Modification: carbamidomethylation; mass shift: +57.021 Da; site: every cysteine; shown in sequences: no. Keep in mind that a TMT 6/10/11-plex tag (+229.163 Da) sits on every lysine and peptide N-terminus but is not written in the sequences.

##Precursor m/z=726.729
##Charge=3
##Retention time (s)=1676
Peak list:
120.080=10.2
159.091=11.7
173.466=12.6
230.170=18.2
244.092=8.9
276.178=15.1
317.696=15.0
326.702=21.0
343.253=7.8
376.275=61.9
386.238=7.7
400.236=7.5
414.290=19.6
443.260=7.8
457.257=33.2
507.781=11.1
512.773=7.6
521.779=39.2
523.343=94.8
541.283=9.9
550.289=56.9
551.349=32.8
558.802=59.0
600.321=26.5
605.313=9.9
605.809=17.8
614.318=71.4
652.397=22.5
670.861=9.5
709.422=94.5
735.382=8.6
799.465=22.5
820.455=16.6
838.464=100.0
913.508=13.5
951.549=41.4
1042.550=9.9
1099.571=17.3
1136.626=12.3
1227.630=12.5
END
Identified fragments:
376.275,y1
523.343,y2
709.422,y3
838.464,y4
951.549,y5
1136.626,y7
343.253,b1
414.290,b2
551.349,b3
276.178,b3++
652.397,b4
326.702,b4++
799.465,b5
400.236,b5++
913.508,b6
457.257,b6++
1042.550,b7
521.779,b7++
1099.571,b8
550.289,b8++
1227.630,b9
614.318,b9++
670.861,b10++
735.382,b11++
820.455,y4-H2O
317.696,b4-H2O++
512.773,b7-H2O++
541.283,b8-H2O++
605.313,b9-H2O++
605.809,b9-NH3++
244.092,int(NE)
120.080,immonium F
159.091,immonium W
230.170,intact tag
Peptide matches:
- LAHTFNEGQIEWFK (confident, 99%)
Calculated monoisotopic mass: 2177.1675 Da | Matched intensity: 88% | Bond coverage: 13 of 13 | Neutral mass: 2177.165 Da

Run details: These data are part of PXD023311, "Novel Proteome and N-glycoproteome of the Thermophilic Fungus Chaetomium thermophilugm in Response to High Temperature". The sample under study is from Thermochaetoides thermophila. The proteins underwent trypsin digestion. Acquisition: HCD on Q Exactive Plus.